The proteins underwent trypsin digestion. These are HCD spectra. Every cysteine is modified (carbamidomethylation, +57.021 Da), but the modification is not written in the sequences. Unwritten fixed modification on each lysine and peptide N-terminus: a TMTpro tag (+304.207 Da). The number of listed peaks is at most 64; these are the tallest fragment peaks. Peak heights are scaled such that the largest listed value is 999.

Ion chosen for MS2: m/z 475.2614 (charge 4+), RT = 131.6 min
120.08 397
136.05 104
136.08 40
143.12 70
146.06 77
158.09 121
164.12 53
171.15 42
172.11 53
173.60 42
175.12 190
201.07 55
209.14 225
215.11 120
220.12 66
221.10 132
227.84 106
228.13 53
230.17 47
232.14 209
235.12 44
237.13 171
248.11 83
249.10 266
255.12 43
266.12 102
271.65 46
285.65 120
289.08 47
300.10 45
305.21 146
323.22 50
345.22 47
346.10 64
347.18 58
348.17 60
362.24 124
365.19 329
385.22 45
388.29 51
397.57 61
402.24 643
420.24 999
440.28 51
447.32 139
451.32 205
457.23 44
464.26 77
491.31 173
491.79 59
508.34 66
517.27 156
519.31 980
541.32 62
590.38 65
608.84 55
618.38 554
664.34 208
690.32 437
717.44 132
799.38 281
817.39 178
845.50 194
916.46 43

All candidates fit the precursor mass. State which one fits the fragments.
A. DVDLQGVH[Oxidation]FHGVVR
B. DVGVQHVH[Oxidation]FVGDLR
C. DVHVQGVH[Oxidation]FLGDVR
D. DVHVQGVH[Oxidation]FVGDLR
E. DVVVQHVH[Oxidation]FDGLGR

Answer: E (DVVVQHVH[Oxidation]FDGLGR).

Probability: 90%
Fragment ions: 420.24 b1, 519.31 b2, 402.24 y4, 618.38 b3, 120.08 immonium F, 365.19 int(VQH), 799.38 y7-H2O, 209.14 int(HV-CO), 232.14 y2, 664.34 y6, 845.50 b5, 175.12 y1, 817.39 y7, 491.31 a2, 237.13 int(HV), 517.27 y5, 305.21 tag ion, 717.44 b4, 158.09 y1-NH3, 215.11 y2-NH3, 266.12 int(QH), 464.26 int(VVQH), 590.38 a3, 541.32 b7++, 491.79 b6++, 608.84 b8-H2O++, 228.13 int(VQ), 345.22 y3, 385.22 y4-NH3, 916.46 y8